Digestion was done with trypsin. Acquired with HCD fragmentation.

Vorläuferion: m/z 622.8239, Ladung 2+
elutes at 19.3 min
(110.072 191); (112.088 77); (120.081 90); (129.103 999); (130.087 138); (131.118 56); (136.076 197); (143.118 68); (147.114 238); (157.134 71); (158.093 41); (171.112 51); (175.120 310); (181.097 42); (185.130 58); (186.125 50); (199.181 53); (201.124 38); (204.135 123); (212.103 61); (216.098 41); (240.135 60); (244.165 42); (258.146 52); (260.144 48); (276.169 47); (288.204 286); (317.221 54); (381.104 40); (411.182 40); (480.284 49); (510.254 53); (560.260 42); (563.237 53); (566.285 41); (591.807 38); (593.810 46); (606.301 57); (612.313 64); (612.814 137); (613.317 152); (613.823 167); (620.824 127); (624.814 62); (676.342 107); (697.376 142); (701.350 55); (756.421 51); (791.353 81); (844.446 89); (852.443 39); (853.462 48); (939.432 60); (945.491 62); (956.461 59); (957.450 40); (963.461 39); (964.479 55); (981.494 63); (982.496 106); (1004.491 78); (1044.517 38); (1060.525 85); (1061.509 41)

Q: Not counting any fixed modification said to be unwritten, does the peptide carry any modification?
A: None to report.

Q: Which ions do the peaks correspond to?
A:
ion	m/z
y1	175.120
immonium H	110.072
prec-18^2	613.823
y7	697.376
immonium F	120.081
y8	844.446
y10	1060.525
immonium R-17	112.088
a2	157.134
y9	945.491
b2	185.130
y1-17	158.093
y11^2	566.285

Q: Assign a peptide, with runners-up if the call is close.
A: IADTFGSHAAVR [99%]

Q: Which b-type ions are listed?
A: b2.

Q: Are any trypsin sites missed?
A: It has none.